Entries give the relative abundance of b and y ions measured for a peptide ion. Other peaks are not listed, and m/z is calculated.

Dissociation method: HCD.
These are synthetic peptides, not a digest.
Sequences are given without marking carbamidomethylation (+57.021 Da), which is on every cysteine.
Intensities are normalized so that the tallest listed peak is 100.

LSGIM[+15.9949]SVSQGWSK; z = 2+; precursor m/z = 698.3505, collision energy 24
147.113:11 "y1"
201.123:17 "b2"
234.145:42 "y2"
258.145:26 "b3"
371.229:24 "b4"
420.224:9 "y3"
477.246:26 "y4"
513.240:29 "y9^2"
518.264:20 "b5"
569.782:17 "y10^2"
598.292:24 "y11^2"
605.296:16 "b6"
605.304:16 "y5"
641.808:46 "y12^2"
692.336:100 "y6"
704.365:13 "b7"
791.397:22 "b8"
791.405:22 "y7"
878.437:64 "y8"
919.455:3 "b9"
976.477:3 "b10"
1025.472:77 "y9"
1138.556:3 "y10"
1162.556:6 "b11"
1195.578:15 "y11"
1249.588:2 "b12"
1282.610:5 "y12"

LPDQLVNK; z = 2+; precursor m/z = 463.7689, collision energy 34
147.113:16 "y1"
211.144:5 "b2"
261.156:17 "y2"
301.187:1 "y5^2"
326.171:2 "b3"
360.224:10 "y3"
407.227:100 "y7^2"
454.230:21 "b4"
473.308:7 "y4"
567.314:4 "b5"
601.367:11 "y5"
716.394:29 "y6"
813.446:28 "y7"

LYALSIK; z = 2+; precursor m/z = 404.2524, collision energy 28
147.113:6 "y1"
260.197:5 "y2"
277.155:17 "b2"
347.229:12 "y3"
347.710:2 "y6^2"
348.192:4 "b3"
460.313:10 "y4"
531.350:100 "y5"
694.413:57 "y6"

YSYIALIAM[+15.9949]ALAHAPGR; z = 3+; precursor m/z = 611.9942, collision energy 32
175.119:6 "y1"
251.103:18 "b2"
329.193:26 "y3"
361.209:4 "y7^2"
400.230:17 "y4"
414.166:14 "b3"
470.245:6 "y9^2"
505.764:29 "y10^2"
527.250:6 "b4"
537.289:21 "y5"
562.306:36 "y11^2"
608.326:23 "y6"
618.848:36 "y12^2"
654.366:100 "y13^2"
710.908:29 "y14^2"
721.410:11 "y7"
792.440:38 "y15^2"
792.448:38 "y8"
835.956:18 "y16^2"
939.483:9 "y9"
1010.520:19 "y10"
1123.604:5 "y11"

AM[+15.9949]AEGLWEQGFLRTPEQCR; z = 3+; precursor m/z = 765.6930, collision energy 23
175.119:1 "y1"
219.080:28 "b2"
290.117:12 "b3"
419.159:10 "b4"
463.208:1 "y3"
473.730:2 "y7^2"
476.181:2 "b5"
530.272:2 "y8^2"
589.265:8 "b6"
603.806:1 "y9^2"
632.317:7 "y10^2"
689.304:2 "y5"
696.346:8 "y11^2"
753.364:2 "b13^2"
760.867:23 "y12^2"
775.344:3 "b7"
790.351:1 "y6"
803.888:1 "b14^2"
853.907:47 "y13^2"
904.387:1 "b8"
910.449:10 "y14^2"
938.960:52 "y15^2"
1003.481:30 "y16^2"
1032.446:1 "b9"
1039.000:100 "y17^2"

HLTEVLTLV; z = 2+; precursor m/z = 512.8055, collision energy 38
118.086:18 "y1"
231.170:25 "y2"
251.150:79 "b2"
352.198:17 "b3"
397.724:7 "b7^2"
481.241:56 "b4"
580.309:100 "b5"
693.393:28 "b6"
794.441:10 "b7"

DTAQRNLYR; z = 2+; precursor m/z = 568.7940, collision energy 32
175.119:25 "y1"
217.082:7 "b2"
288.119:1 "b3"
338.182:5 "y2"
343.664:2 "b6^2"
361.209:2 "y5^2"
400.206:1 "b7^2"
425.238:2 "y6^2"
451.266:4 "y3"
460.757:4 "y7^2"
511.281:100 "y8^2"
565.309:11 "y4"
572.279:4 "b5"
686.322:6 "b6"
799.406:10 "b7"
962.469:13 "b8"

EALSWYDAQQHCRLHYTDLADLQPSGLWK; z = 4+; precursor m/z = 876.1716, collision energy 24
147.113:3 "y1"
201.087:17 "b2"
314.171:7 "b3"
333.192:5 "y2"
344.195:27 "y6^2"
401.203:3 "b4"
408.224:2 "y7^2"
503.298:2 "y4"
590.330:4 "y5"
687.382:100 "y6"
815.441:11 "y7"
820.378:3 "b20^3"
858.720:19 "b21^3"
872.439:7 "y15^2"
896.415:5 "b22^3"
918.114:4 "y23^3"
928.525:6 "y8"
939.101:9 "b23^3"
972.468:9 "y24^3"
1034.494:7 "y25^3"
1043.552:8 "y9"
1063.505:14 "y26^3"
1101.200:6 "y27^3"
1114.589:4 "y10"
1230.063:4 "b20^2"
1287.577:12 "b21^2"
1344.119:4 "b22^2"
1408.148:3 "b23^2"

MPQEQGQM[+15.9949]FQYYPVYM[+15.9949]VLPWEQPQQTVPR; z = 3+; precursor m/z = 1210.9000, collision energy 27
175.119:2 "y1"
272.172:29 "y2"
371.240:5 "y3"
472.288:3 "y4"
600.346:3 "y5"
614.260:3 "b5"
683.349:24 "y11^2"
739.891:7 "y12^2"
799.340:3 "b7"
825.458:27 "y7"
946.376:4 "b8"
953.516:14 "y8"
1042.535:2 "y17^2"
1082.559:11 "y9"
1093.444:3 "b9"
1221.503:7 "b10"
1268.638:5 "y10"
1365.691:100 "y11"
1384.566:13 "b11"
1478.775:12 "y12"
1547.629:32 "b12"
1577.844:3 "y13"
1724.879:1 "y14"
1743.750:4 "b14"

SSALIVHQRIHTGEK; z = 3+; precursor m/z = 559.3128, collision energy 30
147.113:12 "y1"
175.071:22 "b2"
246.108:24 "b3"
276.155:2 "y2"
333.177:4 "y3"
359.193:15 "b4"
434.225:8 "y4"
472.277:2 "b5"
484.767:9 "y8^2"
553.297:50 "y9^2"
602.831:67 "y10^2"
659.373:100 "y11^2"
715.915:76 "y12^2"
751.434:92 "y13^2"
765.413:6 "b14^2"
794.950:17 "y14^2"
968.527:3 "y8"

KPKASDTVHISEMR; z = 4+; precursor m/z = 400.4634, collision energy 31
175.119:54 "y1"
226.155:23 "b2"
306.159:43 "y2"
314.177:3 "b6^2"
322.179:6 "b9^3"
386.692:44 "y6^2"
388.884:3 "b11^3"
414.235:26 "b8^2"
435.202:15 "y3"
458.566:6 "y12^3"
482.764:4 "b9^2"
486.750:11 "y8^2"
490.917:34 "y13^3"
522.234:100 "y4"
544.264:10 "y9^2"
587.780:17 "y10^2"
623.298:38 "y11^2"
635.318:56 "y5"
687.346:25 "y12^2"
772.377:39 "y6"
827.462:13 "b8"
871.445:4 "y7"
972.493:3 "y8"
1174.552:2 "y10"

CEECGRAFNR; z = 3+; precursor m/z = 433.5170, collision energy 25
175.119:6 "y1"
289.162:1 "y2"
290.081:9 "b2"
332.188:1 "y5^2"
360.699:18 "y6^2"
396.642:1 "b6^2"
419.123:3 "b3"
436.230:2 "y3"
440.714:30 "y7^2"
505.235:100 "y8^2"
507.267:3 "y4"
569.757:46 "y9^2"

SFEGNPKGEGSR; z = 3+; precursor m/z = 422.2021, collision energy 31
175.119:24 "y1"
235.108:13 "b2"
317.169:5 "y6^2"
319.172:11 "y3"
365.696:55 "y7^2"
422.717:14 "y8^2"
448.215:5 "y4"
451.228:40 "y9^2"
505.237:58 "y5"
515.749:100 "y10^2"
589.283:18 "y11^2"
633.331:13 "y6"
730.384:38 "y7"
901.449:4 "y9"